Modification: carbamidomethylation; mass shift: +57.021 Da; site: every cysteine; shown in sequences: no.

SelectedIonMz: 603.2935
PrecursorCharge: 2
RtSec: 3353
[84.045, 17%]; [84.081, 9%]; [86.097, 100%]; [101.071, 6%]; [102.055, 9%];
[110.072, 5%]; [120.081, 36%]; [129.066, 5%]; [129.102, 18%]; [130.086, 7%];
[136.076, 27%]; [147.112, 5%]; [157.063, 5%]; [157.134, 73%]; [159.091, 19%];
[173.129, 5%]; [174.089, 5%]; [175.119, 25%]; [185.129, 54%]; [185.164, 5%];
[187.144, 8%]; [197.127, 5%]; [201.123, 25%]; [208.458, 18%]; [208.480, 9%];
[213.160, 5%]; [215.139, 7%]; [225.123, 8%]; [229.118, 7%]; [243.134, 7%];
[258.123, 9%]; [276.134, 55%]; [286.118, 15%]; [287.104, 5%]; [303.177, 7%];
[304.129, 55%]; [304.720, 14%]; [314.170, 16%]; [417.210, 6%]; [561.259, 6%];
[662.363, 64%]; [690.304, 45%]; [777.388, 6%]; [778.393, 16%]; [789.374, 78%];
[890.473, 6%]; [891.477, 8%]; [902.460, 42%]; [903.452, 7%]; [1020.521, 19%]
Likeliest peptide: [Acetyl]-NFLVEEEQR - 0.60
Fragment ions: 86.097 immonium L/I, 789.374 y(6), 276.134 a(2), 304.129 b(2), 690.304 y(5), 902.460 y(7), 120.081 immonium F, 175.119 y(1), 201.123 internal VE-CO, 84.045 immonium E-H2O, 286.118 b(2)-H2O, 102.055 immonium E, 303.177 y(2), 229.118 internal VE, 417.210 b(3), 561.259 y(4), 101.071 immonium Q, 185.164 internal LV-CO, 287.104 b(2)-NH3, 129.066 a(1), 157.063 b(1), 213.160 internal LV

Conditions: Organism: Homo sapiens. Peptides were produced with trypsin as the protease. Peptides were fragmented with HCD and the spectra were recorded on Q Exactive HF.